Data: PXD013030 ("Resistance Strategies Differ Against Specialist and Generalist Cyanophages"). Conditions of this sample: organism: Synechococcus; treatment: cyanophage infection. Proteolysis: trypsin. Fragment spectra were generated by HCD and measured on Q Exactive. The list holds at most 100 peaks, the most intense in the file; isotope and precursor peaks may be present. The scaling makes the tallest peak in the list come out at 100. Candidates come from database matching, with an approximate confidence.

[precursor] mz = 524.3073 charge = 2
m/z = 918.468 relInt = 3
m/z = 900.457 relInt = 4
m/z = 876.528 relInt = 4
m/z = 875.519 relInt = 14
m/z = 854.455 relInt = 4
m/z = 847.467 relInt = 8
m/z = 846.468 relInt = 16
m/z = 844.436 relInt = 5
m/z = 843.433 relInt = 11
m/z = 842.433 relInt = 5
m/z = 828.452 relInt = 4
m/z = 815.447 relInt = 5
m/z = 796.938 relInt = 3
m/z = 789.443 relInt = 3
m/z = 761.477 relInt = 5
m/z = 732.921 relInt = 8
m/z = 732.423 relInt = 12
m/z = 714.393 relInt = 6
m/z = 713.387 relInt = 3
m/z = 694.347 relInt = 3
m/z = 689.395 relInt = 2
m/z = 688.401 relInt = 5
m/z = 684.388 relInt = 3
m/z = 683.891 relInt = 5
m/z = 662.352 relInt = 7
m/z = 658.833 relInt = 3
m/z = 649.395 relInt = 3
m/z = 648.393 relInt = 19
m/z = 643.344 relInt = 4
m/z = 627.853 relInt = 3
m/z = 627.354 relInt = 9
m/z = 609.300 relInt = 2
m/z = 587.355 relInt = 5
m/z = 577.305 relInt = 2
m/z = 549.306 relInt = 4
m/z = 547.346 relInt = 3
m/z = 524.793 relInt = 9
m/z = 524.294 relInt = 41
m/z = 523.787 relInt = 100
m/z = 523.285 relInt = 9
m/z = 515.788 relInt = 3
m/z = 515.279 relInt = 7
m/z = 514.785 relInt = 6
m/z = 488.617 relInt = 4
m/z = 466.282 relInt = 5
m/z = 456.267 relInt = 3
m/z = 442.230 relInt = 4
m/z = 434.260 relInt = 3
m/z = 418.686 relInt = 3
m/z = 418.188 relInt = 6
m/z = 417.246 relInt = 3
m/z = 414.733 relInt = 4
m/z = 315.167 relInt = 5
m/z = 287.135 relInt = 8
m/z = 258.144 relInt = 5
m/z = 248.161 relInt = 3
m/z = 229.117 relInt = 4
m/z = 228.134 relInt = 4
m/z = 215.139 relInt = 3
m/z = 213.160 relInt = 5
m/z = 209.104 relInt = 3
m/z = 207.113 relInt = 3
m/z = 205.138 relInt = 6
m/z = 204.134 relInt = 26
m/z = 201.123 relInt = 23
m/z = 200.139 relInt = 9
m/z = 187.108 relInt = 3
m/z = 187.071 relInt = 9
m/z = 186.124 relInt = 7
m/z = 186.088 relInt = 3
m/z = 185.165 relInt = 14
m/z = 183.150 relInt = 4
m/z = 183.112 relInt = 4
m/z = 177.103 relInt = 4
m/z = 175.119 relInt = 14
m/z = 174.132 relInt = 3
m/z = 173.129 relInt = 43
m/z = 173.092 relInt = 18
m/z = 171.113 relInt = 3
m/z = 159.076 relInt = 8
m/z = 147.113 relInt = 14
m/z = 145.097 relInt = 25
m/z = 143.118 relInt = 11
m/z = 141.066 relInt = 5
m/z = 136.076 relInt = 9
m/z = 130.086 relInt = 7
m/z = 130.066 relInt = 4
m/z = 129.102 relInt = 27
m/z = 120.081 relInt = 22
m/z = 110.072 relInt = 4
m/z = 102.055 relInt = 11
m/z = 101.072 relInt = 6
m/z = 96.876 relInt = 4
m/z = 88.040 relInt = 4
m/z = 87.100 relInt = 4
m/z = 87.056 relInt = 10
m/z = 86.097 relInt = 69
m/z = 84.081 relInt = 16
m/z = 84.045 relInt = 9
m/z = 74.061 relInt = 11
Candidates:
1. TANITLSVTK (confidence 99%)
Modified residues: none | Formula: C45H82N12O16 | Calculated mass: 1046.5972 Da | Intensity explained: 28% | Precursor neutral mass: 1046.600 Da | Residues the ladder does not order: T1-A2, S7-V8
Explained peaks: 74.061 a1, 84.081 immonium K-NH3, 86.097 immonium L/I, 87.056 immonium N, 87.100 immonium L/I iso1, 129.102 y1-H2O, 130.086 y1-NH3, 145.097 a2, 147.113 y1, 173.092 b2, 248.161 y2, 287.135 b3, 434.260 y4, 547.346 y5, 648.393 y6, 649.395 y6 iso1, 761.477 y7, 875.519 y8, 876.528 y8 iso1